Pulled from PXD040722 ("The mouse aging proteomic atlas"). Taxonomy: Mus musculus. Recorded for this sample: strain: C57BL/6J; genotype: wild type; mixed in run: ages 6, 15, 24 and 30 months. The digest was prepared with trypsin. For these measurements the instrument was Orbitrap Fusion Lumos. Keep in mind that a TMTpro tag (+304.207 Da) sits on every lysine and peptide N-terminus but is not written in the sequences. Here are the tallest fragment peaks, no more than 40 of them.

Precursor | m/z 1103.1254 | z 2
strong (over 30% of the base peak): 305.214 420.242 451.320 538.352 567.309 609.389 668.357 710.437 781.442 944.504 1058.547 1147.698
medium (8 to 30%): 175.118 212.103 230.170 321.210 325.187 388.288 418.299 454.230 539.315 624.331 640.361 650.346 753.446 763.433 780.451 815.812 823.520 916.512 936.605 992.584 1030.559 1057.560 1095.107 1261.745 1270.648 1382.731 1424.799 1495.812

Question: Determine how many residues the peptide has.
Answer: 14 residues long.

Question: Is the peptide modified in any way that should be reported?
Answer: No, nothing to report.

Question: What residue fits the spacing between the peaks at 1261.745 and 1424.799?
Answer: Delta = 163.054; match: tyrosine (Y) (residue mass 163.063).

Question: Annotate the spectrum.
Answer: internal NP 212.103, whole tag 305.214, internal PNL 325.187, b1+ 420.242, y1+ 451.320, y2+ 538.352, a2+ 539.315, b2+ 567.309, y3+ 609.389, a3+ 640.361, b3-H2O+ 650.346, b3+ 668.357, y4+ 710.437, a4+ 753.446, b4-H2O+ 763.433, b4+ 781.442, y5+ 823.520, a5+ 916.512, y6+ 936.605, b5+ 944.504, a6+ 1030.559, b6+ 1058.547, y8+ 1147.698, y9+ 1261.745, b9+ 1382.731, y10+ 1424.799, b10+ 1495.812

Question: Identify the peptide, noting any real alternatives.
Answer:
1) DFTIYNPNLLTASK 99%

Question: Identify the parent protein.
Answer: Vang-like protein 1 (Vangl1, Q80Z96), residues 288 to 301.